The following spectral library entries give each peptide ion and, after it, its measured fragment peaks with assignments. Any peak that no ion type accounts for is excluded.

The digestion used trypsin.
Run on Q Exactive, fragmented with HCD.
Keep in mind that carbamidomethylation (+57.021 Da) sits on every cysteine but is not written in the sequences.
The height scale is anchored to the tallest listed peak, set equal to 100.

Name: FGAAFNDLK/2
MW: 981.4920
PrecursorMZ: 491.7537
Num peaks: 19
84.081 5 immonium K-NH3
86.097 33 immonium L/I
88.040 4 immonium D
120.081 100 immonium F
129.102 9 y1-H2O
130.086 4 y1-NH3
147.113 9 y1
177.102 15 a2
205.097 35 b2
260.196 9 y2
276.134 15 b3
347.171 5 b4
375.224 4 y3
448.180 2 internal AFND
489.266 6 y4
636.335 13 y5
707.370 13 y6
778.404 12 y7
835.429 20 y8
Match confidence: 0.99